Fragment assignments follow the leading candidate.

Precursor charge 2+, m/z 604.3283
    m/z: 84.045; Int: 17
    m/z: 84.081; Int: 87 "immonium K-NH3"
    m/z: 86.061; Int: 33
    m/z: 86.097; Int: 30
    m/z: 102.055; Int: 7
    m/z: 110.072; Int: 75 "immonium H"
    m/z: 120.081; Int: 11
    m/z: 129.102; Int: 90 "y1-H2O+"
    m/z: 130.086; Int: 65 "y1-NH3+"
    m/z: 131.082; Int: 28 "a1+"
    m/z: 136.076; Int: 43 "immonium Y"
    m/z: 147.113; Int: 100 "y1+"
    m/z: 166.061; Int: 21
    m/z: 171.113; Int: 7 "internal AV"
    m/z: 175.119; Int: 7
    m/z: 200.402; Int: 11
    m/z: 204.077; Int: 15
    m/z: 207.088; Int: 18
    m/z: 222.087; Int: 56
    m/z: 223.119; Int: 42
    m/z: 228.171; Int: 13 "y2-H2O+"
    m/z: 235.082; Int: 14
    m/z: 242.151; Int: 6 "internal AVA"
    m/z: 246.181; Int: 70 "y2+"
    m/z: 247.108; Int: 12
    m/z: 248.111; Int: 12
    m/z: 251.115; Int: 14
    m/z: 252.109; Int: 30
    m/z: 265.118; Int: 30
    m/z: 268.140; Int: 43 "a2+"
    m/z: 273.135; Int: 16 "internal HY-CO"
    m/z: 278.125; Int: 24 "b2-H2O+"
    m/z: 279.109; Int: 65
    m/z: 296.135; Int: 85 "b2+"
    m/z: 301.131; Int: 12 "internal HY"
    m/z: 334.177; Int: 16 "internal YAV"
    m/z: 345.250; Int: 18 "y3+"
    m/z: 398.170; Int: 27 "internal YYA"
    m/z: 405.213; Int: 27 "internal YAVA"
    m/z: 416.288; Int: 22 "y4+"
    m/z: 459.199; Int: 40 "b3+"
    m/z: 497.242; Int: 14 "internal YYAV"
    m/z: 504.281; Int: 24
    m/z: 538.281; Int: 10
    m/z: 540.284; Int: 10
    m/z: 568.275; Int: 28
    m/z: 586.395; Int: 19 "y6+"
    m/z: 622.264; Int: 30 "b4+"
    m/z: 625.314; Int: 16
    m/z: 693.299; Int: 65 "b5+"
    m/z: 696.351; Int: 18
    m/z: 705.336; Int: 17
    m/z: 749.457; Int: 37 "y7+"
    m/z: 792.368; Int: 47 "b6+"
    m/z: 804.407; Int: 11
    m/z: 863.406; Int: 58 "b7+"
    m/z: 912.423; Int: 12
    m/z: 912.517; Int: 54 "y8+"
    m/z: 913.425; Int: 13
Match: (+57.02)-THYYAVAVVK
Reliability: weak, 55%
Other candidates: TH(+57.02)YYAVAVVK - very weak, 20%; something unlisted - very weak, 25%
The doubt is over which residue is modified.
Measured neutral mass: 1206.642 Da

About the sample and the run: The sample material stems from Homo sapiens. Sample details: material: neutrophil extracellular trap proteins (nuclease-released); treatment: PMA (phorbol 12-myristate 13-acetate); dose: 50 nM; time: 4 h stimulation; medium: RPMI 1640 with 2% human AB serum. The digesting enzyme was trypsin. Data were collected on Q Exactive.